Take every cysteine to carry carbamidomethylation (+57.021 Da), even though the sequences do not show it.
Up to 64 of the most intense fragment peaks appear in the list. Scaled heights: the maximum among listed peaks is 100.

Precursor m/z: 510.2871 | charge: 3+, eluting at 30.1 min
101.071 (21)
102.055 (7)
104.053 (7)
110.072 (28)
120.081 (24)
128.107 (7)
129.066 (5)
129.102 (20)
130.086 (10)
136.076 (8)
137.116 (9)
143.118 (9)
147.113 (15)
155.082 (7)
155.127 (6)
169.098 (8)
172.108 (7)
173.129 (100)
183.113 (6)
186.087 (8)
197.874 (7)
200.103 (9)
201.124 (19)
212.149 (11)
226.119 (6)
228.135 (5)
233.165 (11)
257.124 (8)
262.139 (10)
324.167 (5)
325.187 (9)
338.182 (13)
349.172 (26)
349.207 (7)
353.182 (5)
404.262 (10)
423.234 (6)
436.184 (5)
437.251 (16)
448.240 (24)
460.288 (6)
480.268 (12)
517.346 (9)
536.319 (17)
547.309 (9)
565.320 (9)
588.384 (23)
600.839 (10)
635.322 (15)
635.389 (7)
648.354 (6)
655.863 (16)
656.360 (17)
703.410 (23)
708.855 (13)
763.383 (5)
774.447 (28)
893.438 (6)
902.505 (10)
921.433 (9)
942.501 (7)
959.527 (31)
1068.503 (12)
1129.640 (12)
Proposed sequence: TVQAGLGQADALTRK
Probability: 0.99
Alternative assignments: none
Modified residues: none | Chemical formula: C64H113N21O22 | Precursor mass error: +1.7 ppm | Matched intensity: 54% | Protein match: tRNA (guanosine(18)-2'-O)-methyltransferase TARBP1 (TARBP1, Q13395) | Position in protein: 268-282 | Taxon: Homo sapiens | Measured neutral mass: 1527.839 Da
Fragment assignments: y1 (147.11) | y3 (404.26) | y4 (517.35) | y5 (588.38) | y6 (703.41) | y7 (774.45) | y8 (902.51) | y9 (959.53) | y9^2 (480.27) | y11 (1129.64) | y11^2 (565.32) | y12^2 (600.84) | b2 (201.12) | y1-H2O (129.10) | y1-NH3 (130.09) | y9-NH3 (942.50) | y13-H2O^2 (655.86) | y13-NH3^2 (656.36) | b2-H2O (183.11) | a2 (173.13) | int. AG (129.07) | int. QA-CO (172.11) | int. GQ (186.09) | int. QA (200.10) | int. VQ (228.14) | int. QAG (257.12) | Imm-Q (101.07)
Apparently also in the isolation window: ISHVVVEDTVVSDK/3 at m/z 509.61, with y2 (262.14) | b3 (338.18) | y3 (349.17) | b4 (437.25) | y4 (448.24) | b5 (536.32) | y5 (547.31) | b6 (635.39) | y6 (648.35) | y7 (763.38)

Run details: The sample was obtained from Homo sapiens. Experimental condition: strain: HEK293; material: cells; extract: total proteome; method: SILAC labelling; fraction: 11. enzyme=trypsin. Fragmentation was carried out by HCD.